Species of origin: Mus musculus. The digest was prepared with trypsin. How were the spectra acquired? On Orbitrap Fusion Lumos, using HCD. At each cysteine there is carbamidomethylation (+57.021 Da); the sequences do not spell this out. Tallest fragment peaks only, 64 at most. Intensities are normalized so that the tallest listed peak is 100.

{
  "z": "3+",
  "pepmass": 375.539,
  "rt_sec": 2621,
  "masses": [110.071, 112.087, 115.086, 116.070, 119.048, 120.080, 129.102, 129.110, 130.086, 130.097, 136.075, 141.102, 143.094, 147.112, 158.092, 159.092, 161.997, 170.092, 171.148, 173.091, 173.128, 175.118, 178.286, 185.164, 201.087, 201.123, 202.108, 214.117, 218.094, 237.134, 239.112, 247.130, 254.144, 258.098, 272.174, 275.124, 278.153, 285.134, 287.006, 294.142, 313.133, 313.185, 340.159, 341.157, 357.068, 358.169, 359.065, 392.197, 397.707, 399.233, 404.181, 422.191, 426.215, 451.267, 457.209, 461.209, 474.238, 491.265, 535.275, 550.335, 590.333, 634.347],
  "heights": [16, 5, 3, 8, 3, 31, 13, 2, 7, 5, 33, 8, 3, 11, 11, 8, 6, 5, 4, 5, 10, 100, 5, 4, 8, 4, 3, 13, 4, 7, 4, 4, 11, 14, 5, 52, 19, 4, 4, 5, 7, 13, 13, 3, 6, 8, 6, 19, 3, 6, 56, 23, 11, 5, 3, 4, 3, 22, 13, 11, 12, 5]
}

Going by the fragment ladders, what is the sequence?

Charge 3+ and m/z 375.539 put the neutral mass of the precursor at 1123.595 Da.

y ladder (C-terminus first), start = water + proton (19.018):
y1 147.112: +128.094 = K
y2 278.153: +131.041 = M
y3 392.197: +114.044 = N
y4 491.265: +99.068 = V
y5 590.333: +99.068 = V
Interval from the last y ion to the full peptide (MH+): 534.27 = an open gap

With a proton (1.007) as the starting point, the b ladder from the N-terminus reads:
b2 275.124: +274.117 = a mass that would fit H + H
b3 422.191: +147.067 = F
b4 535.275: +113.084 = L/I
b5 634.347: +99.072 = V

What the steps support is [gap 274.117]FLVVNMK; they leave the rest open. Mass does not tell L from I, so L stands for either.

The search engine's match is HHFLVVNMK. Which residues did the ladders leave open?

HH weighs 274.118, for the gap of 274.117.
Calculated mass 1123.596 Da; observed 1123.595 Da.

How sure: 99%
Marked peaks: 147.112 (y1) | 278.153 (y2) | 392.197 (y3) | 491.265 (y4) | 590.333 (y5) | 275.124 (b2) | 422.191 (b3) | 535.275 (b4) | 634.347 (b5) | 129.102 (y1-H2O) | 130.086 (y1-NH3) | 474.238 (y4-NH3) | 404.181 (b3-H2O) | 247.130 (a2) | 214.117 (internal VN) | 285.134 (internal HF) | 313.185 (internal VVN) | 110.071 (H immonium) | 120.080 (F immonium)